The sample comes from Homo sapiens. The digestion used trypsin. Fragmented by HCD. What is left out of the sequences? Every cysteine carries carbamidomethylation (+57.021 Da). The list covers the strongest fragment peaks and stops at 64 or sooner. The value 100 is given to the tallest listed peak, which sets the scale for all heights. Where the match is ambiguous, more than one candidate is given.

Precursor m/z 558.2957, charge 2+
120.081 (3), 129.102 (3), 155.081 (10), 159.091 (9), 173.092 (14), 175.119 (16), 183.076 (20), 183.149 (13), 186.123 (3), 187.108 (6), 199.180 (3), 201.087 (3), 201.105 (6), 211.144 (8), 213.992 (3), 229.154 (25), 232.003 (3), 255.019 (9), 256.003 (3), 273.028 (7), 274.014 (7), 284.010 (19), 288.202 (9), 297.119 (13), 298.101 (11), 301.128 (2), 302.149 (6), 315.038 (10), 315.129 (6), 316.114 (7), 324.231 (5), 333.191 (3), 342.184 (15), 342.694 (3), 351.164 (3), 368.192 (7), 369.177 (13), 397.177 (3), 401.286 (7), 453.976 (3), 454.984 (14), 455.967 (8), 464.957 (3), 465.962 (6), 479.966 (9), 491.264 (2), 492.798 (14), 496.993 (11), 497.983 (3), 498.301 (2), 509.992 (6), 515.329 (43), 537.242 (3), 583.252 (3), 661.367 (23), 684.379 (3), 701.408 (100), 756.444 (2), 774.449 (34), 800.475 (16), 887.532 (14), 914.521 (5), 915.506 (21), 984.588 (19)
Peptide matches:
* EAN[Deamidated]VWNLLR	firm, 99%
Chemical formula: C50H78N14O15; Precursor error: -0.2 ppm; Share of listed intensity explained: 42%; Cleavages seen: 7 of 8; Protein match: Melanoma-associated antigen E2 (MAGEE2, Q8TD90); Location: 420-428; Protein's organism: Homo sapiens; Order not fixed by the main ion series: E1-A2
Peaks accounted for:
- y(1) +R, 175.119
- y(2) +L, 288.202
- y(3) +L, 401.286
- y(4) +N, 515.329
- y(5) +W, 701.408
- y(6) +V, 800.475
- y(7) +N[Deamidated], 915.506
- b(2) +EA, 201.087
- b(3) +N[Deamidated], 316.114
- y(4)-NH3, 498.301
- y(5)-NH3, 684.379
- y(5)-NH3²⁺, 342.694
- b(2)-H2O, 183.076
- b(3)-H2O, 298.101
- b(5)-H2O, 583.252
- a(2), 173.092
- internal WN, 301.128
- immonium W, 159.091